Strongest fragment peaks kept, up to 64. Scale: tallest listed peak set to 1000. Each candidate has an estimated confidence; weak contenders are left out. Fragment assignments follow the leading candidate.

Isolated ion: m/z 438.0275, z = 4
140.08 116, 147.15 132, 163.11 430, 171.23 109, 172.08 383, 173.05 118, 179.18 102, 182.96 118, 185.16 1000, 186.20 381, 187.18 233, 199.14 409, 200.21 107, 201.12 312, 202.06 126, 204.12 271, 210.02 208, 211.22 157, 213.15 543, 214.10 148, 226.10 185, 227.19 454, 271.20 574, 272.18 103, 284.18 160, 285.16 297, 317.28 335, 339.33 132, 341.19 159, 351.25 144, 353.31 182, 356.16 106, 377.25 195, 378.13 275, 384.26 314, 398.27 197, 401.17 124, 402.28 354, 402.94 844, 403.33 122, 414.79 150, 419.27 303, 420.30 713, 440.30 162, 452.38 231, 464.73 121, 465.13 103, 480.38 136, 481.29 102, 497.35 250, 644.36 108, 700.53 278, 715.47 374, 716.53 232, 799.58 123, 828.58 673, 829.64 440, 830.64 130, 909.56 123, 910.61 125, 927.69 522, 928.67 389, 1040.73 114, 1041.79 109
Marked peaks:
  147.15 y1 +K
  204.12 y2 +G
  351.25 y3 +F
  644.36 y5 +RH
  715.47 y6 +A
  828.58 y7 +L
  414.79 y7(2+)
  927.69 y8 +V
  1040.73 y9 +I
  227.19 b2 +LL
  284.18 b3 +G
  398.27 b4 +N
  497.35 b5 +V
  910.61 y8-17
  480.38 b5-17
  402.94 b8-18(2+)
  452.38 b9-18(2+)
  199.14 a2
  829.64 y7+i
  928.67 y8+i
Leading candidate: LLGNVLVIVLARHFGK
Probability correct: 99%
Modifications: none | Molecular formula: C83H141N23O18 | Error: -0.9 ppm | Matched intensity: 37% | Cleavages seen: 12 of 15

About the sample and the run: enzyme=trypsin. Spectra were acquired by HCD fragmentation. The fragment scans are low resolution (about ±0.5 m/z).